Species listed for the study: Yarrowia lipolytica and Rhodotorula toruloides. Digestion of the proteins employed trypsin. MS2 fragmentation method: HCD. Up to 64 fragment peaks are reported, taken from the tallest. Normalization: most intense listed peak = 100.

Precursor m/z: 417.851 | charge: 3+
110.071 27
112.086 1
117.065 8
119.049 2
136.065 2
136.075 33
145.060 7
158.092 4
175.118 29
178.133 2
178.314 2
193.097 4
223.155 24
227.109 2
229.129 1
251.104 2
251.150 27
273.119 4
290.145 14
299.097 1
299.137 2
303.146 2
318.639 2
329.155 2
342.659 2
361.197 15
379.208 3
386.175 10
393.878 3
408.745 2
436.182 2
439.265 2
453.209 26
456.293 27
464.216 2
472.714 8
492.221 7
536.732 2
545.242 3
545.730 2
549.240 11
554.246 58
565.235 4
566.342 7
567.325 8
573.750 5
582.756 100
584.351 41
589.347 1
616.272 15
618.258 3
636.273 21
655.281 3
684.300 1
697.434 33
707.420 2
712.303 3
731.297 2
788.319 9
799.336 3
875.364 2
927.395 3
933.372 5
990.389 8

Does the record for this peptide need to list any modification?
None to report.

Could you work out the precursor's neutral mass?
Computed: 1250.531 Da. Method: (m/z − 1.00728) × 3.

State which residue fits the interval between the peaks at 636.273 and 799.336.
Between the peaks lies a gap of 163.063, matching tyrosine (Y), for which the residue mass is 163.063.

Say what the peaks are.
{"112.09": "imm R-NH3", "117.07": "a2", "136.08": "imm Y", "145.06": "b2", "158.09": "y1-NH3", "175.12": "y1", "227.11": "y3++", "273.12": "y2-NH3", "290.15": "y2", "318.64": "b6++", "329.16": "int(RGD)", "436.18": "y3-NH3", "453.21": "y3", "472.71": "y7++", "492.22": "int(YRGD)", "545.24": "y8-H2O++", "545.73": "y8-NH3++", "554.25": "y8++", "573.75": "y9-H2O++", "582.76": "y9++", "616.27": "y4", "618.26": "b6-H2O", "636.27": "b6", "731.30": "y5", "788.32": "y6", "799.34": "b7", "927.40": "y7-NH3"}

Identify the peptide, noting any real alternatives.
#1 SGYRGDYYDR	99%

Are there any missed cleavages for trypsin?
1 skipped, after R4.